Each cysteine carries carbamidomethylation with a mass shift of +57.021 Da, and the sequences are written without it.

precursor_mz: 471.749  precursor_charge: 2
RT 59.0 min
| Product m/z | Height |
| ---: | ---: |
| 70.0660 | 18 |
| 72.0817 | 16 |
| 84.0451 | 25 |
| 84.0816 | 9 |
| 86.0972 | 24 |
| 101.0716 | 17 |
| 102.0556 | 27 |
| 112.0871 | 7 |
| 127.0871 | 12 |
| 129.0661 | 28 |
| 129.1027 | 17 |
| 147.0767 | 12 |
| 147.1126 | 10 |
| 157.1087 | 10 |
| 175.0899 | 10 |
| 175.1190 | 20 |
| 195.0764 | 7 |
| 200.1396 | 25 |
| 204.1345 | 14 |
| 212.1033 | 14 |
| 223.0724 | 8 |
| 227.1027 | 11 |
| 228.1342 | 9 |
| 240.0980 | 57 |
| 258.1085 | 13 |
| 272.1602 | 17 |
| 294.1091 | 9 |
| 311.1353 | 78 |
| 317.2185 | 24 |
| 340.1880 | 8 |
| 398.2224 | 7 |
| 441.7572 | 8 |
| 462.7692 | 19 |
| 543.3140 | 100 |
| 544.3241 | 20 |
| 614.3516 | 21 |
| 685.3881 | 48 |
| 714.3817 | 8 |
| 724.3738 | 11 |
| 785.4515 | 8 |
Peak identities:
y1 147.1126
y2 204.1345
y3 317.2185
y5 543.3140
y5(2+) 272.1602
y6 614.3516
y7 685.3881
b2 258.1085
y1-H2O 129.1027
y8-H2O(2+) 398.2224
b2-H2O 240.0980
b3-H2O 311.1353
a1 102.0556
int PE 227.1027
int PEL 340.1880
imm P 70.0660
imm E-H2O 84.0451
imm K-NH3 84.0816
imm L/I 86.0972
imm Q 101.0716
Suggested sequence: EQAAPELGK, 99%
Calculated monoisotopic mass: 941.4818 Da | Intensity explained: 68% | Bonds covered: 6 of 8 | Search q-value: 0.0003

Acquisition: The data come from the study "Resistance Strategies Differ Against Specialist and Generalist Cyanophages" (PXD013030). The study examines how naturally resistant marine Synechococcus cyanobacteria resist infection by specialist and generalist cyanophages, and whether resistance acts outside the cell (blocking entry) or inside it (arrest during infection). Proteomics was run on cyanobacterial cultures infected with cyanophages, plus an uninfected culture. Recorded for this sample: organism: Synechococcus; treatment: cyanophage infection. Digestion was done with trypsin. How were the spectra acquired? On Q Exactive, using HCD.